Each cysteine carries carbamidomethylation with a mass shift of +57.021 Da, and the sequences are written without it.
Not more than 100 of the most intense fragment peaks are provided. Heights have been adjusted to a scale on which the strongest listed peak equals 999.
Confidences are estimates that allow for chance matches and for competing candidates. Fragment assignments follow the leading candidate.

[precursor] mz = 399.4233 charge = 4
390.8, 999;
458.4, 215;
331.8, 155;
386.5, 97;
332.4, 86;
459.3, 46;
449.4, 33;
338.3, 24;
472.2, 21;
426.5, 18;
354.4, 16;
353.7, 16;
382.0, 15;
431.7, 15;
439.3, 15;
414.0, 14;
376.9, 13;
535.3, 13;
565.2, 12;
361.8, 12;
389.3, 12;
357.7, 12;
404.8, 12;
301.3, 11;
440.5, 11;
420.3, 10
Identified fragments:
- y2, 338.3
- b8++, 458.4
- b11+++, 386.5
- b8-H2O++, 449.4
Peptide: YHGHSMSDPGSTYR
Assignment confidence: very likely, 90%
Mods: none
Precursor error: +0.7 ppm
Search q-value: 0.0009
Protein: Pyruvate dehydrogenase E1 component subunit alpha (CHLRE_07g337650v5, A0A2K3DKC3)
Location: 290-303
Taxon: Chlamydomonas reinhardtii
Residues whose order the peaks leave open: Y1-D8, P9-S11, Y13-R14

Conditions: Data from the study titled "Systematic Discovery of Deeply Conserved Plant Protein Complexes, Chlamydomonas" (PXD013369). Sample organism: Chlamydomonas reinhardtii. Sample details: run type: fraction series; strain: UTEX 2337 (cell wall-less); material: whole cells; extract: nuclear extract (CelLytic PN kit); method: size exclusion fractionation (BioSep-SEC-s4000), Orbitrap Fusion; fraction: 27. For digestion, trypsin was used. Fragments were measured at unit resolution, so match them within 0.5 m/z.